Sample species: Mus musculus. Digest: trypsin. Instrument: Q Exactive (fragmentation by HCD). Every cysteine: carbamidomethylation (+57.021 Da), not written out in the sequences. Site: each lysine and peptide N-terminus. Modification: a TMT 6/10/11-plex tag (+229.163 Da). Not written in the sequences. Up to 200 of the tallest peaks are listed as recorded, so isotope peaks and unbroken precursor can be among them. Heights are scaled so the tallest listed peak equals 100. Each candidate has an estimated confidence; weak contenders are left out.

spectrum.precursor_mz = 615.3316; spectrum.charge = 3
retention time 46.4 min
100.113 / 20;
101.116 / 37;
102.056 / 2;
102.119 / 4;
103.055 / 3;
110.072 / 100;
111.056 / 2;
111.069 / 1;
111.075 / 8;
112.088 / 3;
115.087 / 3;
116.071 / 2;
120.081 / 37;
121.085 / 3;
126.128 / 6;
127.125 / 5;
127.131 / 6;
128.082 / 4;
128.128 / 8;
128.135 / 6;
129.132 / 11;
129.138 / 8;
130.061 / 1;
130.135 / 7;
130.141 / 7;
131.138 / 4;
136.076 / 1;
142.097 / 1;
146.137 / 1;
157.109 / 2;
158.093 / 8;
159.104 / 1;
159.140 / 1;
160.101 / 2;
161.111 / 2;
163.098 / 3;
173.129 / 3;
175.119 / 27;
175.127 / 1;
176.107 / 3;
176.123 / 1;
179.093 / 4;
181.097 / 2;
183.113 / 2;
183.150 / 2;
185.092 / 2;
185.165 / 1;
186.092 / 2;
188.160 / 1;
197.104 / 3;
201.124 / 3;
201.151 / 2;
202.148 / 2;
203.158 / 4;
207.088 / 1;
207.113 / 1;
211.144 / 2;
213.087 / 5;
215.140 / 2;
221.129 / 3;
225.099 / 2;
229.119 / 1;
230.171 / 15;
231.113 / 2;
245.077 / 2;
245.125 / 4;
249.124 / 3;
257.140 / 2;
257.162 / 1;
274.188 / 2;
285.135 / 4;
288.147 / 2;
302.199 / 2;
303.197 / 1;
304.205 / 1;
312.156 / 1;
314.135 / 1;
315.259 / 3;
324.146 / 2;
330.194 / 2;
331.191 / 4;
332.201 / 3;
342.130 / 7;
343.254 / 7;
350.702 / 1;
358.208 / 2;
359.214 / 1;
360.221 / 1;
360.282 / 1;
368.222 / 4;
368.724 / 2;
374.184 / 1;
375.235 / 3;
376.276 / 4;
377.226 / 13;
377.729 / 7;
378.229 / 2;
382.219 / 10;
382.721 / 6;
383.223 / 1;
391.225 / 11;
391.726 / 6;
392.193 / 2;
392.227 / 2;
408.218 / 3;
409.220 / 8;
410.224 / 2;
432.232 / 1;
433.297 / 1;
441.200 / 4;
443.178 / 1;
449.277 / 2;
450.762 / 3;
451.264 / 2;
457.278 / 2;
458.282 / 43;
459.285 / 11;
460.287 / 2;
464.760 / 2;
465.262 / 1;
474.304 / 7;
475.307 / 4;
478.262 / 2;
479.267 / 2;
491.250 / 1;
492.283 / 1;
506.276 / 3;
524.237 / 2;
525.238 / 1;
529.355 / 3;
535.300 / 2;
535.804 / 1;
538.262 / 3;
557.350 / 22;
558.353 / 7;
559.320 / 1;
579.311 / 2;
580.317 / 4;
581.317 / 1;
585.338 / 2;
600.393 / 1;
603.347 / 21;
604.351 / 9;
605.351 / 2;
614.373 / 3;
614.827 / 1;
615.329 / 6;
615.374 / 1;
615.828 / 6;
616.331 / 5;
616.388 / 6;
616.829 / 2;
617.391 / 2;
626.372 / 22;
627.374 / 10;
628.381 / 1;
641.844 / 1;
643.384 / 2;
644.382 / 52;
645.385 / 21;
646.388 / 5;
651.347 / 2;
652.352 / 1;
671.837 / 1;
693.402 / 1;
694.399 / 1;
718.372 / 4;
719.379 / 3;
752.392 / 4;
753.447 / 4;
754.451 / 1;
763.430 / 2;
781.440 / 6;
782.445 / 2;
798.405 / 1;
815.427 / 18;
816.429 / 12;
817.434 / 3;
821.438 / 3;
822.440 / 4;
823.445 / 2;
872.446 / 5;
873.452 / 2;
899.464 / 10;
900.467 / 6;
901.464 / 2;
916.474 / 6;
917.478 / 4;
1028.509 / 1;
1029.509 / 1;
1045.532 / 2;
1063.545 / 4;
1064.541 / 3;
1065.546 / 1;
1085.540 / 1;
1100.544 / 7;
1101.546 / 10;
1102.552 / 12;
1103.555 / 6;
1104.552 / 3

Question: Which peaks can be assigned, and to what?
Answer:
ion	m/z
E immonium	102.056
H immonium	110.072
H immonium 13C	111.075
R-NH3 immonium	112.088
F immonium	120.081
F immonium 13C	121.085
tag reporter	126.128
tag reporter	127.125
tag reporter	127.131
tag reporter	128.128
tag reporter	128.135
tag reporter	129.132
tag reporter	129.138
tag reporter	130.135
tag reporter	130.141
tag reporter	131.138
y1-H2O	157.109
y1-NH3	158.093
int VT-CO	173.129
y1	175.119
y1 13C	176.123
int VT-H2O	183.113
int PD-CO	185.092
int SH-CO	197.104
int VT	201.124
int SH-H2O	207.088
int PD	213.087
int FT-CO	221.129
int SH	225.099
int EV	229.119
intact tag	230.171
int FT-H2O	231.113
int DE	245.077
int FT	249.124
int HF-CO	257.140
y2-NH3	257.162
y2	274.188
int HF	285.135
int TPD	314.135
a1	315.259
int PDE	342.130
b1	343.254
y3-NH3	358.208
y3	375.235
b5-H2O^2+	382.219
b5-H2O^2+ 13C	382.721
b5-H2O^2+ 13C2	383.223
b5^2+	391.225
b5^2+ 13C	391.726
b5^2+ 13C2	392.227
y7^2+	408.218
int PDEV	441.200
int TPDE	443.178
y4-NH3	457.278
b2	458.282
b2 13C	459.285
b2 13C2	460.287
b6^2+	464.760
b6^2+ 13C	465.262
y4	474.304
y4 13C	475.307
b7-H2O^2+	506.276
a3	529.355
b3	557.350
b3 13C	558.353
y5-H2O	585.338
y5	603.347
y5 13C	604.351
y5 13C2	605.351
precursor^3+	615.329
a4	616.388
a4 13C	617.391
b4-H2O	626.372
b4-H2O 13C	627.374
b4-H2O 13C2	628.381
b4	644.382
b4 13C	645.385
b4 13C2	646.388
y6	718.372
y6 13C	719.379
a5	753.447
a5 13C	754.451
b5-H2O	763.430
b5	781.440
b5 13C	782.445
y7-NH3	798.405
y7	815.427
y7 13C	816.429
y7 13C2	817.434
y8	916.474
y8 13C	917.478
y9-H2O	1045.532
y9	1063.545
y9 13C	1064.541
y9 13C2	1065.546

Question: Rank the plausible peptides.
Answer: LDVSHFTPDEVTVR
Match probability: 99%

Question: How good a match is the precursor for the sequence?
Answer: That is an error of +2.8 ppm, since the calculated m/z is 615.3299.